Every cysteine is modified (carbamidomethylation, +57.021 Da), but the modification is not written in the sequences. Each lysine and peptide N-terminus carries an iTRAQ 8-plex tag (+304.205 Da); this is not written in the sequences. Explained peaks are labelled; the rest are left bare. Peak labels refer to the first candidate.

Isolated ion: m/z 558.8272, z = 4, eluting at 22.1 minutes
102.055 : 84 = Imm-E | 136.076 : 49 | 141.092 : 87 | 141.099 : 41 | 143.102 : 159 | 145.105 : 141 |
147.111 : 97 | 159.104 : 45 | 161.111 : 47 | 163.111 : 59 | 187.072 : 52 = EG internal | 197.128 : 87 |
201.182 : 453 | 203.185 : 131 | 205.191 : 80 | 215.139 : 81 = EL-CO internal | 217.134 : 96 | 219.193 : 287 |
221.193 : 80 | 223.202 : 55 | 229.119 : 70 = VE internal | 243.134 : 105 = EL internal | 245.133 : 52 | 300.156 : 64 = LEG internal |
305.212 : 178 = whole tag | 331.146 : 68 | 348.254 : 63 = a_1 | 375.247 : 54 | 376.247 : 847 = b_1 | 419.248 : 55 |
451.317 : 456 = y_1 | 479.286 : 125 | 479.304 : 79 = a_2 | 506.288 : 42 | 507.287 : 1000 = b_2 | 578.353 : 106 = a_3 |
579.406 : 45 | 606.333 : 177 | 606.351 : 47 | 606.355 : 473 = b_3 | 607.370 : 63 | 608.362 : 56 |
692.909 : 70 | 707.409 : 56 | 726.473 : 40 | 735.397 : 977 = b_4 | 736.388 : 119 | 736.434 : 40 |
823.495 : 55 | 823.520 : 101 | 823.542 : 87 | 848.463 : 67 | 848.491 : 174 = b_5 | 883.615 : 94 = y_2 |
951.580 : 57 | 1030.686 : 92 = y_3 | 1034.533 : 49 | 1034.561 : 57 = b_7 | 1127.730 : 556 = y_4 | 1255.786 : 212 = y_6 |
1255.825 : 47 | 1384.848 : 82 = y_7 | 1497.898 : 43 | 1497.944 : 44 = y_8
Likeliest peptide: AMVELEGAPFKK
Confidence in the match: 0.99
Chemical formula: C81[13C]21H170N23[15N]3O26S
Calculated mass: 2231.3116 Da
Cleavages seen: 11 of 11
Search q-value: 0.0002
Precursor neutral mass: 2231.280 Da
Residues whose order the peaks leave open: none

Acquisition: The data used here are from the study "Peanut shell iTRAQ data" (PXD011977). The sample was prepared from Arachis hypogaea. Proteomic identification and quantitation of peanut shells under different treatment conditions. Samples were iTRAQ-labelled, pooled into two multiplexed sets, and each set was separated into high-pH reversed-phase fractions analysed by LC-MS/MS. Sample details: run type: fraction series; material: shell; extract: high-pH reversed-phase peptide fraction; itraq channels: mixed treatment conditions. Digestion: trypsin. Data were collected on TripleTOF 5600.